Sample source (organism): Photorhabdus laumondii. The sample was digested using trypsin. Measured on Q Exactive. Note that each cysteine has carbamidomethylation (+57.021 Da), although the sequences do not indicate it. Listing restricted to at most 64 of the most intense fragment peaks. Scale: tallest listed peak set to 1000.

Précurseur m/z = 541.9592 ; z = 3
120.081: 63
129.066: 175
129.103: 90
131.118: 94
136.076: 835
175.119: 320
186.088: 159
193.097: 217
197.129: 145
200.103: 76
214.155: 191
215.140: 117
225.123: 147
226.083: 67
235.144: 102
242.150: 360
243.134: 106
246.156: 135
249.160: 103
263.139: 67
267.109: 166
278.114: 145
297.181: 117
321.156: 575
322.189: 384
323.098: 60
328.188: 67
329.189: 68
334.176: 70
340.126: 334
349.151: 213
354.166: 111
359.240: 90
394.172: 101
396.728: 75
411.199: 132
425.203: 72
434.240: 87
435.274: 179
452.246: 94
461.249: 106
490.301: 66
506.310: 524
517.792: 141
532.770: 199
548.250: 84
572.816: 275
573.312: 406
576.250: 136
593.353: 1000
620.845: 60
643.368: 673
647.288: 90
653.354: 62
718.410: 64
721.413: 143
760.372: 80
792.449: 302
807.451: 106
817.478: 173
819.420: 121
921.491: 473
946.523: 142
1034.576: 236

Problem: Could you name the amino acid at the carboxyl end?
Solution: The residue is arginine (R).

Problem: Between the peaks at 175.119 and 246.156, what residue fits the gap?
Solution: Spacing 71.037 -> alanine (A), residue mass 71.037.

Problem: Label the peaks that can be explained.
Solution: 175.119: y1+; 246.156: y2+; 359.240: y3+; 593.353: y5+; 297.181: y5++; 721.413: y6+; 792.449: y7+; 396.728: y7++; 921.491: y8+; 461.249: y8++; 1034.576: y9+; 517.792: y9++; 129.066: b2+; 186.088: b3+; 349.151: b4+; 452.246: y8-H2O++; 572.816: y10-H2O++; 573.312: y10-NH3++; 321.156: a4+; 200.103: int. AQ; 214.155: int. IQ-CO; 215.140: int. IE-CO; 225.123: int. IE-H2O; 242.150: int. IQ; 243.134: int. IE; 278.114: int. GGY; 322.189: int. HIA; 334.176: int. GYI; 136.076: imm. Y

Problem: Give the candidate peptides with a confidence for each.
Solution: AGGYIQIEAQPHIAR
P(correct): 99%